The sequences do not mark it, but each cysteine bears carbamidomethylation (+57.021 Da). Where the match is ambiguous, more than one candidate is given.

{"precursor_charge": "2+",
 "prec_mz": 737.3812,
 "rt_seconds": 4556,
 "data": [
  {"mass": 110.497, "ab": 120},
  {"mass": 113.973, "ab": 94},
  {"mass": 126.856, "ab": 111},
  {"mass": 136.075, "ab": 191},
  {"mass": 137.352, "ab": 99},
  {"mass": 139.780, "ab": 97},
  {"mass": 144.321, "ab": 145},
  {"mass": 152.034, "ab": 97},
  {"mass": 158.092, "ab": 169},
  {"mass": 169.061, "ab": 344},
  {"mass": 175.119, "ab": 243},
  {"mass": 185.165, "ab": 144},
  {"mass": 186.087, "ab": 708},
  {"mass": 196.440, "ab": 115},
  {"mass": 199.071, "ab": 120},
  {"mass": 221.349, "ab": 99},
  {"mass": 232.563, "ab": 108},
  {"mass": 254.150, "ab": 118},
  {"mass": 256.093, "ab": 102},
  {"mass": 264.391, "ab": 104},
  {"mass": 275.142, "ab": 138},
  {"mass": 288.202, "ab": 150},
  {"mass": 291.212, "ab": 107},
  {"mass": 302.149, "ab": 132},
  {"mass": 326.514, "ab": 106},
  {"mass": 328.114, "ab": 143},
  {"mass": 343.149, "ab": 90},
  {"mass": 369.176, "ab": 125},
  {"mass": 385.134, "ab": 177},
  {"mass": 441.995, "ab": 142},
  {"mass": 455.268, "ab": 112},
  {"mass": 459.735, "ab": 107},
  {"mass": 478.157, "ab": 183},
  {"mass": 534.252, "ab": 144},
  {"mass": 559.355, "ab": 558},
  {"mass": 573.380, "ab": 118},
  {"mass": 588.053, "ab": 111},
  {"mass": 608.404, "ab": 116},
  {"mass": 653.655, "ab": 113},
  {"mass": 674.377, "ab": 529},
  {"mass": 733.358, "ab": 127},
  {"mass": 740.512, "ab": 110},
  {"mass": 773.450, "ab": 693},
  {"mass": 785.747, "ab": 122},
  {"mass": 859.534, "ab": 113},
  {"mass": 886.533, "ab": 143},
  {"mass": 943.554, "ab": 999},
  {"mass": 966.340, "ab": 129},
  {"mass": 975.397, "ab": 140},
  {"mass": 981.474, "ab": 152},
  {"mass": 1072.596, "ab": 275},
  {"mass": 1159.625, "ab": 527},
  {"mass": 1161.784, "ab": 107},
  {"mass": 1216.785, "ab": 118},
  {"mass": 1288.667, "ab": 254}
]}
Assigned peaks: y1 (175.119), y2 (288.202), y5 (559.355), y6 (674.377), y7 (773.450), y8 (886.533), y9 (943.554), y10 (1072.596), y11 (1159.625), y12 (1288.667), b2 (186.087), b2-NH3 (169.061), b4-NH3 (385.134), a2 (158.092)
Top candidate: GQESEGLVDASIIR (99%)
Modified residues: none
Molecular formula: C61H104N18O24
Precursor mass error: +0.5 ppm
Backbone bonds with an ion: 10 of 13
Protein: Major vault protein (MVP, A0A671WGR6)
Residues: 9-22
Protein's organism: Sparus aurata
Measured neutral mass: 1472.748 Da

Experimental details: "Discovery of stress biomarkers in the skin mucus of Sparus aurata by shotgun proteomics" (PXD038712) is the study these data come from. The biological material was derived from Sparus aurata. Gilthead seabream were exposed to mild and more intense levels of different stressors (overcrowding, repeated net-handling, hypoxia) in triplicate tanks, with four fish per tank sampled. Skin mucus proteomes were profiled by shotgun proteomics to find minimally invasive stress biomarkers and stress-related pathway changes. The sample: material: skin mucus; treatment: hypoxia. The sample was digested using trypsin. Instrument: Q Exactive.